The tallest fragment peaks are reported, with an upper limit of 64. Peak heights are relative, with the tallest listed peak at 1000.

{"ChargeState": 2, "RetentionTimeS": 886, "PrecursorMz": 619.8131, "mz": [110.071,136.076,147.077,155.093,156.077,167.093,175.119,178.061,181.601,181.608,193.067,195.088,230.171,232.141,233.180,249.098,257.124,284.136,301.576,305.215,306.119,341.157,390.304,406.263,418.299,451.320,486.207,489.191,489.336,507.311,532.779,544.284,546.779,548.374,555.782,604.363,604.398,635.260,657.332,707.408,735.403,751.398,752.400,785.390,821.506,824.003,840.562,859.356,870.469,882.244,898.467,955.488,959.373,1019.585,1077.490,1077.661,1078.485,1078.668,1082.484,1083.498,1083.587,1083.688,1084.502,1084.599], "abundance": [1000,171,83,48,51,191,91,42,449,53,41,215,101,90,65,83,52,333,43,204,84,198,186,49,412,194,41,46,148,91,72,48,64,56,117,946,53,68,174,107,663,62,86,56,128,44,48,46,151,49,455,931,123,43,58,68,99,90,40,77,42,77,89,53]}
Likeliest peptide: [+304.2071]-LADMYGHQ, probability 0.99
Molecular formula: C48[13C]7H84N12[15N]2O16S; Calculated mass: 1237.6086 Da; Precursor mass error: +2.5 ppm; Share of listed intensity explained: 65%; Bond coverage: 7 of 7; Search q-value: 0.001; Protein match: Cadherin-15 (Cdh15, P33146); Protein positions: 777-784; Species: Mus musculus
Fragment ions: 110.07 is H immonium, 136.08 is Y immonium, 147.08 is y1, 167.09 is int GH-CO, 195.09 is int GH, 284.14 is y2, 305.22 is tag ion, 341.16 is y3, 390.30 is a1, 418.30 is b1, 486.21 is y4-H2O, 489.19 is int MYGH, 489.34 is b2, 546.78 is b7 2+, 604.36 is b3, 635.26 is y5, 707.41 is a4, 735.40 is b4, 870.47 is a5, 898.47 is b5, 955.49 is b6

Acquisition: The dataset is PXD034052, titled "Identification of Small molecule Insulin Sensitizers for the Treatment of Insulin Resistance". The sample analysed here came from Mus musculus. Sample conditions: multiplex: pooled TMTpro-16plex channels of mixed experimental conditions. Proteolytic enzyme: trypsin. Spectra were acquired by HCD fragmentation; the instrument was Orbitrap Eclipse.